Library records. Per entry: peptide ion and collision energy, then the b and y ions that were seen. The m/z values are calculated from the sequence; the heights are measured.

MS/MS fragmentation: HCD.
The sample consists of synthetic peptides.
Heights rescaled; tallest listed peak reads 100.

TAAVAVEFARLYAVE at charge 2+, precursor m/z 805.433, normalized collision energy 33
148.060 : 22 y1, 173.092 : 51 b2, 244.129 : 100 b3, 247.129 : 26 y2, 318.166 : 3 y3, 343.198 : 29 b4
414.235 : 28 b5, 481.229 : 2 y4, 508.780 : 18 b10^2, 513.303 : 5 b6, 565.322 : 3 b11^2, 642.346 : 3 b7
750.414 : 12 y6, 789.414 : 1 b8, 821.452 : 15 y7, 968.520 : 29 y8, 1016.552 : 13 b10, 1097.563 : 49 y9
1129.636 : 15 b11, 1196.631 : 43 y10, 1267.668 : 65 y11, 1292.700 : 16 b12, 1363.737 : 24 b13, 1366.737 : 11 y12
1437.774 : 5 y13, 1462.805 : 1 b14

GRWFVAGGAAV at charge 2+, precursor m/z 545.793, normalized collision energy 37
118.086 : 46 y1, 159.095 : 4 imm(W), 189.123 : 46 y2, 214.130 : 8 b2, 374.203 : 1 y5, 400.209 : 4 b3
416.217 : 3 b8^2, 547.278 : 13 b4, 646.346 : 20 b5, 717.383 : 14 b6, 774.405 : 8 b7, 831.426 : 100 b8
902.463 : 59 b9, 973.500 : 14 b10

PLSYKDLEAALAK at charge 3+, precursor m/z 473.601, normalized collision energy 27
147.113 : 14 y1, 211.144 : 21 b2, 218.150 : 14 y2, 295.171 : 2 b5^2, 298.176 : 6 b3, 331.234 : 6 y3
352.684 : 9 b6^2, 358.221 : 2 y7^2, 402.271 : 8 y4, 409.226 : 7 b7^2, 461.239 : 3 b4, 473.308 : 26 y5
479.782 : 21 y9^2, 509.266 : 5 b9^2, 544.785 : 10 b10^2, 561.314 : 11 y10^2, 589.334 : 3 b5, 601.327 : 3 b11^2
602.351 : 23 y6, 604.830 : 100 y11^2, 661.372 : 63 y12^2, 704.361 : 3 b6, 715.435 : 11 y7, 830.462 : 23 y8
946.488 : 1 b8, 958.557 : 7 y9, 1017.525 : 1 b9, 1088.562 : 6 b10

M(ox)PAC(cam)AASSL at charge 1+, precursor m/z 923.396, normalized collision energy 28
219.134 : 5 y2, 245.095 : 38 b2, 316.133 : 40 b3, 377.203 : 5 y4, 448.240 : 5 y5, 476.163 : 52 b4
547.200 : 65 b5, 608.271 : 33 y6, 618.237 : 100 b6, 679.308 : 6 y7, 705.269 : 37 b7, 776.361 : 20 y8
792.302 : 15 b8

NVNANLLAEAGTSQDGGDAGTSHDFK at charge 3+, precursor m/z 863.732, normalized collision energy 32
147.113 : 17 y1, 214.119 : 100 b2, 294.181 : 62 y2, 328.162 : 36 b3, 396.188 : 8 y7^2, 399.199 : 30 b4
409.208 : 24 y3, 513.242 : 9 b5, 546.267 : 24 y4, 626.326 : 33 b6, 633.299 : 30 y5, 711.300 : 11 y14^2
734.347 : 15 y6, 739.410 : 5 b7, 761.824 : 9 y15^2, 790.335 : 25 y16^2, 791.368 : 48 y7, 825.853 : 32 y17^2
862.405 : 64 y8, 890.374 : 11 y18^2, 925.893 : 43 y19^2, 977.432 : 14 y9, 982.435 : 38 y20^2, 1034.454 : 20 y10
1038.977 : 8 y21^2, 1067.548 : 10 b11, 1091.475 : 85 y11, 1095.999 : 15 y22^2, 1188.539 : 27 y24^2, 1206.502 : 49 y12
1334.561 : 15 y13, 1421.593 : 29 y14, 1522.641 : 10 y15, 1579.662 : 38 y16, 1650.699 : 26 y17, 1779.742 : 11 y18
1850.779 : 14 y19

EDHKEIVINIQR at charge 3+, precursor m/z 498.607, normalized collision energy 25
175.119 : 5 y1, 208.634 : 2 y3^2, 245.077 : 1 b2, 265.656 : 4 y4^2, 303.178 : 18 y2, 322.198 : 14 y5^2
371.732 : 2 y6^2, 376.682 : 8 b6^2, 382.136 : 2 b3, 416.262 : 29 y3, 426.217 : 29 b7^2, 482.759 : 15 b8^2
510.231 : 2 b4, 530.305 : 100 y4, 539.780 : 4 b9^2, 556.843 : 4 y9^2, 596.322 : 2 b10^2, 625.372 : 7 y10^2
639.273 : 4 b5, 643.389 : 58 y5, 742.457 : 9 y6, 752.357 : 10 b6, 851.426 : 14 b7, 964.510 : 1 b8

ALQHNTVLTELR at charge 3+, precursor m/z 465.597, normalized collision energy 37
175.119 : 34 y1, 185.128 : 12 b2, 288.203 : 72 y2, 313.187 : 3 b3, 333.172 : 3 b6^2, 417.246 : 18 y3
450.246 : 8 b4, 518.293 : 71 y4, 541.801 : 1 y9^2, 564.289 : 14 b5, 631.377 : 100 y5, 665.337 : 27 b6
730.446 : 7 y6, 764.405 : 5 b7, 831.493 : 4 y7, 945.536 : 10 y8